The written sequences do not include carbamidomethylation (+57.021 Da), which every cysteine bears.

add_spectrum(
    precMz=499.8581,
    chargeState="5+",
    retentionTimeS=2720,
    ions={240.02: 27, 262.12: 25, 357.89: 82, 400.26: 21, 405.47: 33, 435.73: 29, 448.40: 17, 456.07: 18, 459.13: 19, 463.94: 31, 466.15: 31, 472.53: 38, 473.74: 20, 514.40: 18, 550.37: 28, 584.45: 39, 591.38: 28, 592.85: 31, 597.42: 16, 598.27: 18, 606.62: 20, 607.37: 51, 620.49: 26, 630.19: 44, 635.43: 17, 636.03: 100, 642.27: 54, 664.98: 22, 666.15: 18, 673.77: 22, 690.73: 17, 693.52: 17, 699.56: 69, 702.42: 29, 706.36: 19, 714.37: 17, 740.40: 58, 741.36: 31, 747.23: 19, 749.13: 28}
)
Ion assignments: 262.12 [y2]; 591.38 [y5]; 706.36 [y6]; 584.45 [y10^2]; 714.37 [y20^3]; 747.23 [y21^3]; 514.40 [b6]; 607.37 [b13^2]; 664.98 [b14^2]; 693.52 [b15^2]; 636.03 [b19^3]; 642.27 [b7 or y11^2]; 699.56 [y12^2 or b8]
Best match: AGKVTGKGKTAVDDGKFEDLSEKD
How sure: firm
Chemical formula: C106H175N29O40 | Bond coverage: 9 of 23 | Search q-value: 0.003 | Source protein: mRNA export factor elf1 (elf1, O14134) | Protein positions: 982-1005 | Organism: Schizosaccharomyces pombe | Neutral mass: 2494.254 Da | Specificity: one end was not made by the enzyme | Residues whose order the peaks leave open: A1-K3, T5-G6, K7-D13, K16-E18, L20-E22, K23-D24

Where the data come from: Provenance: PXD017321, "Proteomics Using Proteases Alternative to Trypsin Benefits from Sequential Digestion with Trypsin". The sample was sourced from Schizosaccharomyces pombe OY26. The sample: strain: oy26; material: whole cell lysate; extract: in-gel digest with GluC. Proteolysis was carried out with Glu-C. Spectra were recorded on LTQ Orbitrap Elite using CID fragmentation. MS2 resolution: low (0.5 m/z tolerance).